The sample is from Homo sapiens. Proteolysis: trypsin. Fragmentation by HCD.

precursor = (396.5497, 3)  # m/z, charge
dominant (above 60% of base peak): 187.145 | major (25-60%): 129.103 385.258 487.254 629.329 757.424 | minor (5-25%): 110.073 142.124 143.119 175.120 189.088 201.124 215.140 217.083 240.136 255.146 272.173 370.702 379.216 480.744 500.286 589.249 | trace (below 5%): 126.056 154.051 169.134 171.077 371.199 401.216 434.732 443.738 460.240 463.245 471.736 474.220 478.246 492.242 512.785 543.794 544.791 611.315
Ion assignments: 175.120: y1+ +R, 272.173: y2+ +P, 385.258: y3+ +L, 500.286: y4+ +D, 629.329: y5+ +E, 757.424: y6+ +K, 379.216: y6++, 443.738: y7++ +E, 487.254: y8++ +S, 543.794: y9++ +I, 215.140: b2+ +TI, 255.146: y2-NH3+, 611.315: y5-H2O+, 370.702: y6-NH3++, 434.732: y7-H2O++, 478.246: y8-H2O++, 187.145: a2+, 189.088: int SE-CO, 201.124: int IS, 217.083: int SE, 474.220: int SEKE
Interpretation: TISEKEDLPR - 99%
Chemical formula: C50H86N14O19
Bonds covered: 9 of 9
Protein's organism: Homo sapiens
Measured neutral mass: 1186.627 Da
Order taken from the database: none